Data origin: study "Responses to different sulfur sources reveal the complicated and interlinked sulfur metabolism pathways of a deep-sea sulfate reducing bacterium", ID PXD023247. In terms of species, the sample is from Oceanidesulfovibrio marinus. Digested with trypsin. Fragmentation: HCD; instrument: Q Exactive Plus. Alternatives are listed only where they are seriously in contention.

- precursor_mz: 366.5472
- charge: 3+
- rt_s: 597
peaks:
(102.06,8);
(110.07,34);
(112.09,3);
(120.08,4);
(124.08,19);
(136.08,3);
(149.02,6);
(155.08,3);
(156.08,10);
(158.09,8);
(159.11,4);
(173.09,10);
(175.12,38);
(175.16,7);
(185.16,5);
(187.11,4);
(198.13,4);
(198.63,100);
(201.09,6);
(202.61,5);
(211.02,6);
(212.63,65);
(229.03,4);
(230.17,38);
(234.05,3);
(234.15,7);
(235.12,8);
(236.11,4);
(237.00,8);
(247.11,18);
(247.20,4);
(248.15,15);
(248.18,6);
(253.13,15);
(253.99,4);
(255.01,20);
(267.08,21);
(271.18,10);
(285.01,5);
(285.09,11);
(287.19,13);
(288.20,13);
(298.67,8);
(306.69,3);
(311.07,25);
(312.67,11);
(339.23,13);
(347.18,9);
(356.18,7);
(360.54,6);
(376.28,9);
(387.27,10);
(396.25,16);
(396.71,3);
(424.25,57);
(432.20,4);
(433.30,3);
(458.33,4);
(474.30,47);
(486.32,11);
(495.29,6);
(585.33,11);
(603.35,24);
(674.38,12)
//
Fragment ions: y1 at 175.12; y2 at 288.20; y3 at 387.27; y4 at 474.30; y5 at 603.35; y6 at 674.38; b1 at 287.19; b2 at 424.25; b2^2+ at 212.63; b3 at 495.29; b3^2+ at 248.15; b4^2+ at 312.67; b5^2+ at 356.18; y1-NH3 at 158.09; y2-NH3 at 271.18; y5-H2O at 585.33; b5-H2O^2+ at 347.18; b6-H2O^2+ at 396.71; a2 at 396.25; parent-H2O^3+ at 360.54; int(SV-CO) at 159.11; int(AE-CO) at 173.09; int(SV) at 187.11; int(AE) at 201.09; immonium E at 102.06; immonium H at 110.07; immonium R-NH3 at 112.09; tag ion at 230.17
Potential peptides:
1. [TMT6plex]-GHAESVLR, almost certain, 99%
Modified residues: a TMT 6/10/11-plex tag on the N-terminus
Formula: C44[13C]4H81N14[15N]O14
Calculated monoisotopic mass: 1096.6192 Da
Mass error: +0.5 ppm
Explained intensity: 56%
Species: Oceanidesulfovibrio marinus
Measured neutral mass: 1096.620 Da
Order not shown by the fragments: none